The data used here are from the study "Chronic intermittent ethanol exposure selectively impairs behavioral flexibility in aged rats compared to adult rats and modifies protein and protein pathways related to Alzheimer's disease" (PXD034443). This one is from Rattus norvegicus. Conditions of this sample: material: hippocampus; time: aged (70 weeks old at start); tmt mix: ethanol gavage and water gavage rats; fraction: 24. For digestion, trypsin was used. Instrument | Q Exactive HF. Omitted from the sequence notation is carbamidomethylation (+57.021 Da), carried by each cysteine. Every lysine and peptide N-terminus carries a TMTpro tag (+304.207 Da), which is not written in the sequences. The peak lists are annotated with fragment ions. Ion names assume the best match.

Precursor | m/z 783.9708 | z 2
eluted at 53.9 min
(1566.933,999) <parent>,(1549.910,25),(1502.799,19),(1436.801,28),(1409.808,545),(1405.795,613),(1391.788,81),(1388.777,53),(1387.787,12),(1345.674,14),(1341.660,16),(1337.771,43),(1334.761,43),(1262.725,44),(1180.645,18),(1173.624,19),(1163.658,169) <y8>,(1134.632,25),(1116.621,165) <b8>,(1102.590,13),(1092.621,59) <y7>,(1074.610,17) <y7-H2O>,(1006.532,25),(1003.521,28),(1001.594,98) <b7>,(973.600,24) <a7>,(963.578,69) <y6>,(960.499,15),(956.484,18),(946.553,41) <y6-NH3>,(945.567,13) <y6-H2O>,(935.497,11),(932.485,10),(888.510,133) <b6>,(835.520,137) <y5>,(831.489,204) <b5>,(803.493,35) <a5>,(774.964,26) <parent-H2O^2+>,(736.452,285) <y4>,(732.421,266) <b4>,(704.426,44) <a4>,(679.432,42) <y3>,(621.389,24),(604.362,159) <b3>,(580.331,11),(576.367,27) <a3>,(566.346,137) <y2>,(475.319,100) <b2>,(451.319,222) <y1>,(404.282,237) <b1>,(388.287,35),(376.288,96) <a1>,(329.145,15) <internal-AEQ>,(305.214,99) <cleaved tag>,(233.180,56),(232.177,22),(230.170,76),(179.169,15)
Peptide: VAEQVGIDK
Certainty: high
Theoretical neutral mass: 1565.9274 Da
Error: -0.2 ppm
Matched intensity: 67%
Backbone bonds with an ion: 8 of 8
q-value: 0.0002
Protein match: Synaptosome associated protein 91 (Snap91, A0ABK0L3L7)
Position in protein: 253-261
Protein's organism: Rattus norvegicus
Neutral mass: 1565.927 Da
Stretches of unproven order: none